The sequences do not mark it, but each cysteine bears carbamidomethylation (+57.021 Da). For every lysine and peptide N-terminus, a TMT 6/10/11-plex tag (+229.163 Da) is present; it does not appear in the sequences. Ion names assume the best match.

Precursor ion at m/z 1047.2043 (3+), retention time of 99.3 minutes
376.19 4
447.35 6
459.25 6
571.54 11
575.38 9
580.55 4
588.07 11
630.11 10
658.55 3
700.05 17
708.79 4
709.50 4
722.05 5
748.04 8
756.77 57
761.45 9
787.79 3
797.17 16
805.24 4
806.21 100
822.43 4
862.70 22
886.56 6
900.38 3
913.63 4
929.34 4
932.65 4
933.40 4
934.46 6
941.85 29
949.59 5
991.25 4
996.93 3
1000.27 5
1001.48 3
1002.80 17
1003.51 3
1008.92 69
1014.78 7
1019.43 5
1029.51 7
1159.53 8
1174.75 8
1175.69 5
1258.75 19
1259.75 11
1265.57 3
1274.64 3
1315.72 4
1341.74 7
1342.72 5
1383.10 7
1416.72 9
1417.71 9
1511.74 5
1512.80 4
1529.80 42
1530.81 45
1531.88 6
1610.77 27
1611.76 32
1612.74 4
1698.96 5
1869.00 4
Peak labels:
y1: 376.19
y2: 447.35
y3: 575.38
y5: 761.45
y7: 949.59
y9: 1174.75
y9(2+): 588.07
y10: 1341.74
y11(2+): 722.05
y13: 1610.77
y13(2+): 806.21
y14(2+): 862.70
y17(2+): 991.25
b2: 459.25
b7: 886.56
b10: 1159.53
b11: 1258.75
b11(2+): 630.11
b12: 1315.72
b13: 1416.72
b14: 1529.80
y13-H2O(2+): 797.17
b13-H2O(2+): 700.05
b14-H2O: 1511.74
b18-H3PO4(2+): 934.46
b14-H2O(2+) or y13-H3PO4(2+): 756.77
y16(2+) or y17-H3PO4(2+): 941.85
y9 isotope: 1175.69
b11 isotope: 1259.75
y10 isotope: 1342.72
b13 isotope: 1417.71
b14 isotope: 1530.81
y13 isotope: 1611.76
Call: TQPSSGVDSAVGTLPATS[+79.9663]PQSTSVQAK (95%)
Modifications: phosphorylation on S18
Molecular formula: C124[13C]8H222N33[15N]2O50P
Precursor error: +1.9 ppm
Explained intensity: 72%
Backbone bonds with an ion: 15 of 26
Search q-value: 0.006
Protein match: Treacle protein (TCOF1, Q13428)
Protein positions: 1094-1120
Species: Homo sapiens

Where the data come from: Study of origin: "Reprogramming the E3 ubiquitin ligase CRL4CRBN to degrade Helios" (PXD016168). Sample organism: Homo sapiens. Sample details: run type: fraction series; strain: Jurkat; material: cells; health: T-cell acute lymphoblastic leukemia cell line; time: 4 hours; tmt channels: vehicle (DMSO) x3, ALV1 1 µM, ALV2 1 µM; fraction: 7. The proteins had been digested by trypsin. MS2 spectra: CID, acquired on Orbitrap Fusion Lumos. Fragments were measured at unit resolution, so match them within 0.5 m/z.